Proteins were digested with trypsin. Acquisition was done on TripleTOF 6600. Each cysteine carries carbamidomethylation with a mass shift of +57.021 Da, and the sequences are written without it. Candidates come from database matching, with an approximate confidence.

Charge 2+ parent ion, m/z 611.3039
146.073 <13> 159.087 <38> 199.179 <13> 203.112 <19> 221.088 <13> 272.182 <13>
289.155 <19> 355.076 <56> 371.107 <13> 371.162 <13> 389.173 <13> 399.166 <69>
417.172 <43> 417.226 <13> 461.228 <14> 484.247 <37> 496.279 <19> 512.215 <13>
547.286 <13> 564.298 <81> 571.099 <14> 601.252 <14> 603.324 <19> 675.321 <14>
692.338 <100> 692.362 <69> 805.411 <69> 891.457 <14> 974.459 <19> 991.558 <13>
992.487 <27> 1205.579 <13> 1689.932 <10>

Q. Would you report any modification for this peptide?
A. Modifications to report: none.

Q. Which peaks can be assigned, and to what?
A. 692.338 (y5+), 564.298 (y4+), 399.166 (b3-H2O+), 805.411 (b6+), 417.172 (b3+), 974.459 (y7-NH3+), 289.155 (y2+), 496.279 (y7++), 203.112 (a2+), 675.321 (y5-NH3+), 389.173 (a3+), 417.226 (y3+), 547.286 (y4-NH3+), 991.558 (y7+)

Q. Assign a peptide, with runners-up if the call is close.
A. ETWIQFQNR
Confidence in the match: 0.99
Also possible: none in contention